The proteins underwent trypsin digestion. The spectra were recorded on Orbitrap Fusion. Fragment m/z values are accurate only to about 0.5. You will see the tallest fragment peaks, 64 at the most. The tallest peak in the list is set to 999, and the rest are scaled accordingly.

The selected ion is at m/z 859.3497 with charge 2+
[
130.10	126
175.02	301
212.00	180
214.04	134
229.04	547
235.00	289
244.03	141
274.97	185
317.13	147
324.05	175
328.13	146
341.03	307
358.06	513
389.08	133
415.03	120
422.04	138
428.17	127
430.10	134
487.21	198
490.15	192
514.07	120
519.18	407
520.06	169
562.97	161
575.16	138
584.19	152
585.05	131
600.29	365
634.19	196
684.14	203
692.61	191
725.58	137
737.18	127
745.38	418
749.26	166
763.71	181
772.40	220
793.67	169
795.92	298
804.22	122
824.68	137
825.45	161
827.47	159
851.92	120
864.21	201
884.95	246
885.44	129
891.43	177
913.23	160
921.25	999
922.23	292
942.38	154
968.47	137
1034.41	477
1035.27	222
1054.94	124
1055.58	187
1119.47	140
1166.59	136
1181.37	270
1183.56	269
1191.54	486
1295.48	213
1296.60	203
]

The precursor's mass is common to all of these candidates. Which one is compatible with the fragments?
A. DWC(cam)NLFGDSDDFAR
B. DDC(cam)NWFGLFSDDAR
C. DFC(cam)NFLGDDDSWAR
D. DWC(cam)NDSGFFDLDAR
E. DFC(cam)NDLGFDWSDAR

The answer is DFC(cam)NFLGDDDSWAR, option C.

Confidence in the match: firm
Fragment annotation: y1 at 175.02 | y2-NH3 at 229.04 | a2 at 235.00 | y4 at 519.18 | y5 at 634.19 | b5 at 684.14 | y6 at 749.26 | y7 at 864.21 | y8 at 921.25 | y8 13C at 922.23 | y9 at 1034.41 | y9 13C at 1035.27 | y10 or b10-H2O at 1181.37 | y11 at 1295.48 | y11 13C at 1296.60